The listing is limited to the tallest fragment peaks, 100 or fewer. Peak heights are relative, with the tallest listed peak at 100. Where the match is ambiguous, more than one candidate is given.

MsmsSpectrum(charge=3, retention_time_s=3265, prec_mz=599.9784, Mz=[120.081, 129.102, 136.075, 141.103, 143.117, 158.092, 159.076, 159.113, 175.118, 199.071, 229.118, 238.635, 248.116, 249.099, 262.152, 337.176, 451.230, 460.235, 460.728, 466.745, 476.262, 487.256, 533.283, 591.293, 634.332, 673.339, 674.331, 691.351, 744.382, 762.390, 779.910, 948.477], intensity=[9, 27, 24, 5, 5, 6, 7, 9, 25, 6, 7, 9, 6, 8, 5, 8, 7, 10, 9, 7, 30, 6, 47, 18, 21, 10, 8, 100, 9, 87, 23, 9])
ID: QHKVDIESVAGTGPFGR
Reliability: very likely
Could also be: none
PTMs: none | Formula: C78H124N24O25 | Monoisotopic mass: 1796.9169 Da | Intensity explained: 77% | Bond coverage: 6 of 16 | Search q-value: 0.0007 | Precursor neutral mass: 1796.913 Da
Peaks accounted for:
y7	691.35
y8	762.39
y5	533.28
y4	476.26
y1	175.12
y6	634.33
b5-17	591.29
b8-18(2+)	460.24
y7-18	673.34
y4(2+)	238.64
b8-17(2+)	460.73
F immonium	120.08
y8-18	744.38
y7-18(2+)	337.18
y7-17	674.33
b2-17	249.10
int DI	229.12
int GT	159.08
y1-17	158.09
b2-18	248.12

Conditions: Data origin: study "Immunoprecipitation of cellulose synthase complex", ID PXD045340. The sample was taken from Arabidopsis thaliana. Conditions of this sample: material: seedlings; genotype: expressing LTi6b-GFP; treatment: control bait LTi6b-GFP; time: 10 days old; extract: GFP-Trap immunoprecipitation, on-bead trypsin digest. Proteins were cut into peptides with trypsin. The spectra come from Q Exactive, and fragmentation was by HCD.